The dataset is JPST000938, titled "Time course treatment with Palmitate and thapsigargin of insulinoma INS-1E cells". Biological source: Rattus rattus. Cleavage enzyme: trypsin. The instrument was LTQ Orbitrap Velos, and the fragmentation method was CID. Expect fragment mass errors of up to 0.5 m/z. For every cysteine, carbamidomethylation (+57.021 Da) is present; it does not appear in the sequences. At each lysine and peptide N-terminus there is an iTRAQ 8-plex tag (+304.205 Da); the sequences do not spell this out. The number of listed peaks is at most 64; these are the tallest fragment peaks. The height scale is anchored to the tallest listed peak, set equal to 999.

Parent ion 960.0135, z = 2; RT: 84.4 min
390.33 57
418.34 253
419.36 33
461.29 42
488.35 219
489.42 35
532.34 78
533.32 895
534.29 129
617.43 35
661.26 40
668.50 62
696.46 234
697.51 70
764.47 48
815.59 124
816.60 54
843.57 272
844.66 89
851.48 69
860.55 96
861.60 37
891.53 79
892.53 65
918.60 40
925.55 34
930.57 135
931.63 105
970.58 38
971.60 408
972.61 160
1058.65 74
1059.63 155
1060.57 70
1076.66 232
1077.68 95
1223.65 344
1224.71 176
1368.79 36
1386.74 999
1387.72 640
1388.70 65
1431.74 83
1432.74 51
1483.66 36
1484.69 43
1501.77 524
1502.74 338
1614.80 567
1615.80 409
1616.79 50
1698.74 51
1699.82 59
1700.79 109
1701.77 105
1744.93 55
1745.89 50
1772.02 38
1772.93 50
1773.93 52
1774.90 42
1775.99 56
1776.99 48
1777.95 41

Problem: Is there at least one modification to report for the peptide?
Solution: No, there is none to report.

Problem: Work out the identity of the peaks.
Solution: y4 = 488.35 | y5 +E = 617.43 | y6 +F = 764.47 | y7 +S = 851.48 | y9 +QP = 1076.66 | y10 +F = 1223.65 | y11 +Y = 1386.74 | y12 +D = 1501.77 | b1 +L = 418.34 | b2 +D = 533.32 | b3 +Y = 696.46 | b4 +F = 843.57 | b5 +Q = 971.60 | b9 = 1431.74 | b12 +SLI = 1744.93 | y8-H2O = 930.57 | y9-H2O = 1058.65 | y9-NH3 = 1059.63 | y11-H2O = 1368.79 | y12-H2O = 1483.66 | y12-NH3 = 1484.69 | b11-NH3 = 1614.80 | a1 = 390.33 | a3 = 668.50 | a4 = 815.59 | b1 iso1 = 419.36 | y4 iso1 = 489.42 | b2 iso1 = 534.29 | b3 iso1 = 697.51 | b4 iso1 = 844.66 | b5 iso1 = 972.61 | y9-NH3 iso1 = 1060.57 | y9 iso1 = 1077.68 | y10 iso1 = 1224.71 | y11 iso1 = 1387.72 | b9 iso1 = 1432.74 | y12 iso1 = 1502.74 | b11-NH3 iso1 = 1615.80 | b12 iso1 = 1745.89

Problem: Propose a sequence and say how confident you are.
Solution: {"LDYFQPSFESLIR": 0.99}

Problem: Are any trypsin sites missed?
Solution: Zero.

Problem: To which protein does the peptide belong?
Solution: Bridging integrator 3 (Bin3, Q68FW8, Rattus norvegicus), residues 191 to 203.

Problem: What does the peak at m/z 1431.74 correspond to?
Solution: m/z 1431.74 corresponds to b9, i.e. the first 9 residues (LDYFQPSFE), charge 1+.

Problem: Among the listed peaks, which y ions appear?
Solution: y4, y5, y6, y7, y9, y10, y11 and y12.